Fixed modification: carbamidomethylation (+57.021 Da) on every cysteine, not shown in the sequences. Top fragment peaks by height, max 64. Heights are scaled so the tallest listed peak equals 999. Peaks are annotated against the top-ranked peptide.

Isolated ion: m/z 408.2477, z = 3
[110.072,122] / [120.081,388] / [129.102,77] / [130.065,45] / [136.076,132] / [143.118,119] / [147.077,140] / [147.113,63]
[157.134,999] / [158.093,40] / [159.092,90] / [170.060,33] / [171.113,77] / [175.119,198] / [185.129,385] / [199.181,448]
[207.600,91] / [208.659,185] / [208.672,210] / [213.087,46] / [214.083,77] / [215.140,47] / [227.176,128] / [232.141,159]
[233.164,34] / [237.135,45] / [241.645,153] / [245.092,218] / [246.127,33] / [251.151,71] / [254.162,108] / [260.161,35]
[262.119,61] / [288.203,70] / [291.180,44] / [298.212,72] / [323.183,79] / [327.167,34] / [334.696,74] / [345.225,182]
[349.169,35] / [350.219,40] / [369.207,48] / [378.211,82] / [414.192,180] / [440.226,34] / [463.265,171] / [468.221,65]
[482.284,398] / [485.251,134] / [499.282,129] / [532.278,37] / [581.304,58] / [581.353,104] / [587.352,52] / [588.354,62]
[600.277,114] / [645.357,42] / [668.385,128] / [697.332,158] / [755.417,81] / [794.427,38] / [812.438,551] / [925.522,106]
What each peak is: H immonium = 110.072; LG-CO internal = 143.118; a2 = 157.134; y1-NH3 = 158.093; LG internal = 171.113; y1 = 175.119; b2 = 185.129; II-CO internal = 199.181; II internal = 227.176; y2 = 232.141; VH internal = 237.135; y4 2+ = 241.645; HI internal = 251.151; y5 2+ = 291.180; b3 = 298.212; y6 2+ = 334.696; y3 = 345.225; VHI internal = 350.219; y7-H2O 2+ = 369.207; y7 2+ = 378.211; y9 2+ = 463.265; y4 = 482.284; y5 = 581.353; y6 = 668.385; y7 = 755.417; y8-H2O = 794.427; y8 = 812.438; y9 = 925.522
Sequence: AIILGSSVHIGR (prob. 0.99)
Elemental formula: C54H95N17O15; Mass error: +1.6 ppm; Intensity explained: 60%; Backbone bonds with an ion: 10 of 11; Measured neutral mass: 1221.721 Da; Order not shown by the fragments: A1-I2
Probable co-eluting peptide: RPCIPDYFR (3+), giving b2 = 254.162; b3 = 414.192; y3 = 485.251; y4 = 600.277; y5 = 697.332

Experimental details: The analysed material came from Macrostomum lignano. Sample details: strain: DV1; material: tail tissue; extract: deglycosylated. Protease for the digest: trypsin. Mass spectrometer Q Exactive, fragmentation HCD.